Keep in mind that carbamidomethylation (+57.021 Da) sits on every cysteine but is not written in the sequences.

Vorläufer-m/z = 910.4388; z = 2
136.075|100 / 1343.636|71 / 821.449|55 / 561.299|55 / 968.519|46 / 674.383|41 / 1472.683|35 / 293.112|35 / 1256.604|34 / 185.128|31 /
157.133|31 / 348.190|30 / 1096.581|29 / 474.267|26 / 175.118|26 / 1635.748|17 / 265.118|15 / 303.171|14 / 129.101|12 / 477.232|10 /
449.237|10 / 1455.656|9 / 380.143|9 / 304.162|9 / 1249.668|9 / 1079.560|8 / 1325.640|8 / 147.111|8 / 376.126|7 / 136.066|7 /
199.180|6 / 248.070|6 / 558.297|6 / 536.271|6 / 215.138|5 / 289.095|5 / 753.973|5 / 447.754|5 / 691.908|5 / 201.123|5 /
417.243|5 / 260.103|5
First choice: ALYESCQFFLSGLER - 99%
Formula: C82H122N20O25S | Monoisotopic mass: 1818.8611 Da | Precursor error: +1.1 ppm | Organism: Homo sapiens
Marked peaks: 136.075 is imm. Y, 1343.636 is y11+, 821.449 is y7+, 561.299 is y5+, 968.519 is y8+, 674.383 is y6+, 1472.683 is y12+, 293.112 is YE internal, 1256.604 is y10+, 185.128 is b2+, 157.133 is a2+, 348.190 is b3+, 1096.581 is y9+, 474.267 is y4+, 175.118 is y1+, 1635.748 is y13+, 265.118 is YE-CO internal, 477.232 is b4+, 449.237 is a4+, 1455.656 is y12-NH3+, 380.143 is YES internal, 304.162 is y2+, 1079.560 is y9-NH3+, 1325.640 is y11-H2O+, 376.126 is SCQ internal, 248.070 is SC internal, 289.095 is CQ internal, 201.123 is LS internal, 417.243 is y3+

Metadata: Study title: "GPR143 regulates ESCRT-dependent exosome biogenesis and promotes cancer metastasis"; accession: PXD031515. The sample is from Homo sapiens. Note that the instrument was Q Exactive.